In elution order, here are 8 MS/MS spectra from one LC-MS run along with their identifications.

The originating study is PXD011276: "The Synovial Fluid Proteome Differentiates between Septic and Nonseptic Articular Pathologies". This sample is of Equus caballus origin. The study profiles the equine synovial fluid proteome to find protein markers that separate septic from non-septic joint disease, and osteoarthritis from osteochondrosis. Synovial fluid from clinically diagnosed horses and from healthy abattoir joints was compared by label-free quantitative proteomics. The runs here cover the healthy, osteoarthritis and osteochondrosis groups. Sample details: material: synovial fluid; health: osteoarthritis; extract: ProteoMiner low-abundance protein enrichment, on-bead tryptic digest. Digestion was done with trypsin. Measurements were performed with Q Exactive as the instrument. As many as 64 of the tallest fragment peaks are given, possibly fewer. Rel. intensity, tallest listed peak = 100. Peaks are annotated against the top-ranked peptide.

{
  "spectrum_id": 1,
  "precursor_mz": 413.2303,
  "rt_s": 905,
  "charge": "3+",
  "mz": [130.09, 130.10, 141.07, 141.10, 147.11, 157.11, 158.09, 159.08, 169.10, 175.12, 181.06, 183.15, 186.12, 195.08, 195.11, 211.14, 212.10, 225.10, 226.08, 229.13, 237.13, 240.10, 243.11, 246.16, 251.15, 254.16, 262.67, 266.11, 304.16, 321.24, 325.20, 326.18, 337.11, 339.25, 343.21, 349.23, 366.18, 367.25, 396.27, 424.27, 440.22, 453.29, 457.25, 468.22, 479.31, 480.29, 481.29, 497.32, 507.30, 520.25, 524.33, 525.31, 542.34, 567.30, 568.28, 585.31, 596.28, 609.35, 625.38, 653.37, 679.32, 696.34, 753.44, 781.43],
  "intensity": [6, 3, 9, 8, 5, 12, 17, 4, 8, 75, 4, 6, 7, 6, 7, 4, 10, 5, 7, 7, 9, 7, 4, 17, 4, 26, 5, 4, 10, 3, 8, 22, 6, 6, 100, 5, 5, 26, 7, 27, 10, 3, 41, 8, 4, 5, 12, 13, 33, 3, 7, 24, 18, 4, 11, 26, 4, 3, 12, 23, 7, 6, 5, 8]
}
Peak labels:
mz,ion
175.12,y1
246.16,y2
343.21,y3
457.25,y4
229.13,y4^2+
585.31,y5
254.16,b2
367.25,b3
424.27,b4
525.31,b5
653.37,b6
781.43,b7
157.11,y1-H2O
158.09,y1-NH3
325.20,y3-H2O
326.18,y3-NH3
440.22,y4-NH3
568.28,y5-NH3
696.34,y6-NH3
237.13,b2-NH3
349.23,b3-H2O
507.30,b5-H2O
339.25,a3
396.27,a4
497.32,a5
625.38,a6
753.44,a7
141.07,internal-GT-H2O
141.10,internal-PA-CO
159.08,internal-GT
169.10,internal-PA
183.15,internal-PL-CO
211.14,internal-PL
212.10,internal-NP
243.11,internal-QN
468.22,internal-QQNP
Candidates:
1. RPLGTQQNPAR - 99%
Precursor mass error: +0.3 ppm
Explained intensity: 80%
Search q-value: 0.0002
Protein match: Collagen type V alpha 1 chain (COL5A1, A0A5F5PRZ7)
Organism: Equus caballus
Order not fixed by the main ion series: R1-P2

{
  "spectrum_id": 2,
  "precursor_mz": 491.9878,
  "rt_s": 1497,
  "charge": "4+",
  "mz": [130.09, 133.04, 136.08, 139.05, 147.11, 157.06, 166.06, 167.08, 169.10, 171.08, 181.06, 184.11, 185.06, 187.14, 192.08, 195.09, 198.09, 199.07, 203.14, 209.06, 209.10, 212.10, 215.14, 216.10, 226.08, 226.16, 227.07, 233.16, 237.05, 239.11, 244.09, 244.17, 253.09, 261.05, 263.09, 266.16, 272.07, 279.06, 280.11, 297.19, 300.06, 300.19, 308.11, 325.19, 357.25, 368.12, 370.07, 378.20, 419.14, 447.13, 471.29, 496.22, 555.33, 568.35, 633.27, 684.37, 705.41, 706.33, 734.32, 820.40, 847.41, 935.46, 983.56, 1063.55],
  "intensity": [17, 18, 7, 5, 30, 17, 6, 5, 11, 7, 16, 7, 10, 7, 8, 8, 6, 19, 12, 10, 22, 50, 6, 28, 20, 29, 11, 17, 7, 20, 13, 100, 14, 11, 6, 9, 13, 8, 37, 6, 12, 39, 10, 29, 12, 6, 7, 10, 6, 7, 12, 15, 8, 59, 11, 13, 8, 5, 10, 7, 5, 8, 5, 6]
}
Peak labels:
mz,ion
147.11,y1
244.17,y2
357.25,y3
471.29,y4
568.35,y5
705.41,y6
935.46,y8
1063.55,y9
244.09,b2
130.09,y1-NH3
226.16,y2-H2O
226.08,b2-H2O
227.07,b2-NH3
216.10,a2
325.19,internal-PNL
368.12,internal-DDH
496.22,internal-HKDD
133.04,immonium C(cam)
Candidates:
1. NEC[Carbamidomethyl]FLTHKDDHPNLPK - 99%
Precursor mass error: +0.5 ppm
Explained intensity: 44%
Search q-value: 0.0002
Order not fixed by the main ion series: N1-E2, C3-H7

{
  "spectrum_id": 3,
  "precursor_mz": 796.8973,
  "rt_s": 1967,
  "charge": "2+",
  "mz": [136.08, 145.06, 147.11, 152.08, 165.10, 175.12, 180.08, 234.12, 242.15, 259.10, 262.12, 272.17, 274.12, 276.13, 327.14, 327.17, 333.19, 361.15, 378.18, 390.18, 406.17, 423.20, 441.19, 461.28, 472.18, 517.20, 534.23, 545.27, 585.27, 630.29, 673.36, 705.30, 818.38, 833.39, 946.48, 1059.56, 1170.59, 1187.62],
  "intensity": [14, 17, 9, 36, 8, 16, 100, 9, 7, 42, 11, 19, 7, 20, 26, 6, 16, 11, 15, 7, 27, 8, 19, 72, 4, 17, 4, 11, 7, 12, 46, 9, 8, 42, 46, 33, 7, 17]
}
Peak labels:
mz,ion
147.11,y1
461.28,y4
673.36,y6
833.39,y7
946.48,y8
1059.56,y9
1187.62,y10
145.06,b2
259.10,b3
406.17,b4
534.23,b5
1170.59,y10-NH3
517.20,b5-NH3
630.29,b6-NH3
378.18,a4
234.12,internal-NF-CO
242.15,internal-QL
262.12,internal-NF
274.12,internal-LC[Carbamidomethyl]
276.13,internal-FQ
390.18,internal-NFQ
Candidates:
1. SGNFQLLC[Carbamidomethyl]PDGTRK - 99%
Precursor mass error: +1.5 ppm
Explained intensity: 60%
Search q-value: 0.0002
Order not fixed by the main ion series: S1-G2, P9-D10, G11-R13

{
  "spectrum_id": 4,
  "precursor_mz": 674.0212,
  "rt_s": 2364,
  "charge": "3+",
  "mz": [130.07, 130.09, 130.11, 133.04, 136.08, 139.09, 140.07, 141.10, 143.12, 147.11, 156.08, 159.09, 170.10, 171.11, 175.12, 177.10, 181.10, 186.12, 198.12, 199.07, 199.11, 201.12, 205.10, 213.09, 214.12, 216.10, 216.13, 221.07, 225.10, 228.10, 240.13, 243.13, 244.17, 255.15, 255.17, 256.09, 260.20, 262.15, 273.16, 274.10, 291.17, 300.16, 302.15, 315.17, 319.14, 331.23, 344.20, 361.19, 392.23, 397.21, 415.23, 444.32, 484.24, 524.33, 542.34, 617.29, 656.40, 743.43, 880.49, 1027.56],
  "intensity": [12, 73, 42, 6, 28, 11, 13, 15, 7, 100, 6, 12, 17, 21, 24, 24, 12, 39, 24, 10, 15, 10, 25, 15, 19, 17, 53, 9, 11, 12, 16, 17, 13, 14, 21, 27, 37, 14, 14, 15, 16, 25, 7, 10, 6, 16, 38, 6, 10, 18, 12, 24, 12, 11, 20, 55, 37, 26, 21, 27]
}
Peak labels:
mz,ion
147.11,y1
260.20,y2
331.23,y3
444.32,y4
656.40,y6
743.43,y7
880.49,y8
1027.56,y9
216.13,b2
273.16,b3
130.09,y1-NH3
198.12,b2-H2O
199.11,b2-NH3
255.15,b3-H2O
300.16,internal-DLA
397.21,internal-PDLA
Candidates:
1. SKGFSSASQIFHSPDLAIK - 99%
Precursor mass error: -0.4 ppm
Explained intensity: 41%
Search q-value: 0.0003
Protein match: Serpin family G member 1 (SERPING1, F7CZW9)
Organism: Equus caballus
Order not fixed by the main ion series: S1-K2, F4-I10, P14-D15

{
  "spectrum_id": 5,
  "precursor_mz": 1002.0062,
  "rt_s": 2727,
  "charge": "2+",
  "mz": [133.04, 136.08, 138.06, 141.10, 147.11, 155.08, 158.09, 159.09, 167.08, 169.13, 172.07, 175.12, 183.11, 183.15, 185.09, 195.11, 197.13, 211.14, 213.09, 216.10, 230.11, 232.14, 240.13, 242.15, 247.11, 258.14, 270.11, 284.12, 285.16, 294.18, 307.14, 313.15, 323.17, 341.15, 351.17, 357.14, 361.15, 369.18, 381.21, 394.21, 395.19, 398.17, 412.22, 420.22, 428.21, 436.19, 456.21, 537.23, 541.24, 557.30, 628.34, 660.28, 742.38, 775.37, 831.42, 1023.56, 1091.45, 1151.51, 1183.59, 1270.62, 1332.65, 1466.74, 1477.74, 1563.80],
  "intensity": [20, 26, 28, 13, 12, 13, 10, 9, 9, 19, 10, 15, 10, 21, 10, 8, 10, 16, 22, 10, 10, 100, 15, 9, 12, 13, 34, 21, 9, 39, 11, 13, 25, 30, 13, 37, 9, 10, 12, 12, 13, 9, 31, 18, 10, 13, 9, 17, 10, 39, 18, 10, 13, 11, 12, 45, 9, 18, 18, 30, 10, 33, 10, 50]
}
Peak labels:
mz,ion
175.12,y1
232.14,y2
557.30,y5
628.34,y6
742.38,y7
1023.56,y10
1183.59,y11
1270.62,y12
1466.74,y14
1563.80,y15
369.18,b4
158.09,y1-NH3
351.17,b4-H2O
270.11,internal-GPD
284.12,internal-PDA
294.18,internal-PPV
341.15,internal-GPDA
381.21,internal-PPVS
541.24,internal-PPVSC[Carbamidomethyl]
133.04,immonium C(cam)
Candidates:
1. VGPDAPPVSC[Carbamidomethyl]PALNAPLDGR - 99%
Precursor mass error: +1.8 ppm
Explained intensity: 47%
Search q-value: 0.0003
Protein match: Fibulin-7 (FBLN7, F6WD07)
Organism: Equus caballus
Order not fixed by the main ion series: V1-D4, P7-V8, P11-L13, P16-D18

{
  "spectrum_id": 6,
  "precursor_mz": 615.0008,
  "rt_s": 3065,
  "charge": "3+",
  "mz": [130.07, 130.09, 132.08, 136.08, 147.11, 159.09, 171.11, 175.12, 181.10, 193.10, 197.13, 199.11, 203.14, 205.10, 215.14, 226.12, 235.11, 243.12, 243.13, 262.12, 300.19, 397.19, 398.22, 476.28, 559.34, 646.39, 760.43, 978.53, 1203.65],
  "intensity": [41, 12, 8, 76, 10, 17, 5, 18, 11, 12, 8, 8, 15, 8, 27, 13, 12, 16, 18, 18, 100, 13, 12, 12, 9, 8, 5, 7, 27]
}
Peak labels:
mz,ion
175.12,y1
476.28,y4
646.39,y6
760.43,y7
978.53,y9
1203.65,y11
243.13,b2
215.14,a2
398.22,internal-FIH
Candidates:
1. IEFIHPQAFNGLTSLR - 90%
Precursor mass error: +1.0 ppm
Explained intensity: 24%
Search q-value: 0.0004
Protein match: Matrix remodeling associated 5 (MXRA5, F6PJV0)
Organism: Equus caballus
Order not fixed by the main ion series: I1-E2, F3-H5, P6-Q7, A8-F9, G11-L12, T13-L15

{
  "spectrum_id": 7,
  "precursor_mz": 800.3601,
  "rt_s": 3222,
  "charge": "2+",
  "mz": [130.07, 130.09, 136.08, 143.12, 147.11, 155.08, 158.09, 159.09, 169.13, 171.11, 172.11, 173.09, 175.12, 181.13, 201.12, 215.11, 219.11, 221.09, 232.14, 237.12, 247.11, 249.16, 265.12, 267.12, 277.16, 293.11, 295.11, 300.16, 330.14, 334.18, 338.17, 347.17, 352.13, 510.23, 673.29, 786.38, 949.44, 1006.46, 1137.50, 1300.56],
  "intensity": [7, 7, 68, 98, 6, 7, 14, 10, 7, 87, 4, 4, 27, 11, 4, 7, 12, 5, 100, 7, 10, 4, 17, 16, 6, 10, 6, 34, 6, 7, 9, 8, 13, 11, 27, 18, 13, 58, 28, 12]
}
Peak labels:
mz,ion
175.12,y1
232.14,y2
347.17,y3
510.23,y4
673.29,y5
786.38,y6
949.44,y7
1006.46,y8
1137.50,y9
1300.56,y10
171.11,b2
300.16,b3
158.09,y1-NH3
215.11,y2-NH3
330.14,y3-NH3
143.12,a2
221.09,internal-GY
249.16,internal-YI-CO
265.12,internal-EY-CO
267.12,internal-YM-CO
277.16,internal-YI
293.11,internal-EY
295.11,internal-YM
334.18,internal-GYI
352.13,internal-YMG
136.08,immonium Y
Candidates:
1. GLEYMGYIYYDGR - 99%
Precursor mass error: -1.2 ppm
Explained intensity: 87%
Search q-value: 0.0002
Order not fixed by the main ion series: G1-L2

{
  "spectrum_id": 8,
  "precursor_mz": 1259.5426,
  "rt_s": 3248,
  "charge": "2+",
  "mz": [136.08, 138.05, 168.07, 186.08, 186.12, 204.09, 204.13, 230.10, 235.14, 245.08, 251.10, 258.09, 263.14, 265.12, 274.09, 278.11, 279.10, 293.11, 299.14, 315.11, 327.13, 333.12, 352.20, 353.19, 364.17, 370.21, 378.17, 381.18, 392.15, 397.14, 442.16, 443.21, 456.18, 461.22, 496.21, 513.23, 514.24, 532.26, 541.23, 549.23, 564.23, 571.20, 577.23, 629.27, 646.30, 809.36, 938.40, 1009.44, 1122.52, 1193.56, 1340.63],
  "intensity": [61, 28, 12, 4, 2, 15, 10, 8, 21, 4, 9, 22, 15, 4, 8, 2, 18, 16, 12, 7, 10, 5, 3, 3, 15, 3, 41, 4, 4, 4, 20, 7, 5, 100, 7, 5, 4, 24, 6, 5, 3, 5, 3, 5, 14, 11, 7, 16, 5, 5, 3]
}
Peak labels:
mz,ion
204.13,y2
364.17,y3
461.22,y4
532.26,y5
646.30,y6
809.36,y7
938.40,y8
1009.44,y9
1122.52,y10
1193.56,y11
1340.63,y12
263.14,b2
378.17,b3
541.23,b4
186.12,y2-H2O
443.21,y4-H2O
629.27,y6-NH3
235.14,a2
513.23,a4
230.10,internal-PC[Carbamidomethyl]-CO
245.08,internal-DE
251.10,internal-YD-CO
258.09,internal-PC[Carbamidomethyl]
265.12,internal-YE-CO
278.11,internal-YN
279.10,internal-YD
293.11,internal-YE
299.14,internal-YY-CO
315.11,internal-PC[Carbamidomethyl]G
327.13,internal-YY
392.15,internal-DEF
442.16,internal-YDY
456.18,internal-YYE
571.20,internal-DYYE
136.08,immonium Y
Candidates:
1. VYDYYETDEFAIAEYNAPC[Carbamidomethyl]GK - 99%
Precursor mass error: +1.0 ppm
Explained intensity: 82%
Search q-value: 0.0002
Protein match: Alpha-2-macroglobulin (A2M, F6RI47)
Organism: Equus caballus
Order not fixed by the main ion series: V1-Y2, Y5-E9, G20-K21